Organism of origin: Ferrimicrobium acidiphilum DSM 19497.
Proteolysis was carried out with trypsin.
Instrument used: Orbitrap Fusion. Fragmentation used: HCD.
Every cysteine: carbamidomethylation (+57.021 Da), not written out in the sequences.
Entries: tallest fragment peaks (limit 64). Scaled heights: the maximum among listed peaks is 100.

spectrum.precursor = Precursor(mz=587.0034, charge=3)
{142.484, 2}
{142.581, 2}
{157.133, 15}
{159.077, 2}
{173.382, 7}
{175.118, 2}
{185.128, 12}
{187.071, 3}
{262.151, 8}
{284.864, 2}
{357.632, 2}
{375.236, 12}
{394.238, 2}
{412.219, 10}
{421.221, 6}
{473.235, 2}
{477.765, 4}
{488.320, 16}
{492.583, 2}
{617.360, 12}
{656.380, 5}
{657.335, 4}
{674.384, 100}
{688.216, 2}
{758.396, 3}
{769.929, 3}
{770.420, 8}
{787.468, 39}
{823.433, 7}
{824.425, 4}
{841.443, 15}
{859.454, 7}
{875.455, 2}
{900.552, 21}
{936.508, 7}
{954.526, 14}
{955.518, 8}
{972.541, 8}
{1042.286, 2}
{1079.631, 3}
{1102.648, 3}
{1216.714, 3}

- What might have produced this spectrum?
  ALGTSLNTTLLGELLSR
Conf.: confident
Other contenders: -

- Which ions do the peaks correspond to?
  {"157.133": "a2", "159.077": "internal GT", "175.118": "y1", "185.128": "b2", "187.071": "internal GE", "262.151": "y2", "375.236": "y3", "394.238": "y7^2", "412.219": "b5-H2O", "488.320": "y4", "617.360": "y5", "656.380": "y6-H2O", "674.384": "y6", "787.468": "y7", "841.443": "b9-H2O", "859.454": "b9", "900.552": "y8", "954.526": "b10-H2O", "955.518": "b10-NH3", "972.541": "b10", "1102.648": "y10"}

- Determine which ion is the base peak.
  Identity of m/z 674.384: y6 - the last 6 residues (GELLSR), charge 1+.

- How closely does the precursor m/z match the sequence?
  Error in ppm: -0.2 (calculated m/z 587.0035).

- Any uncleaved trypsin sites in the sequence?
  It has none.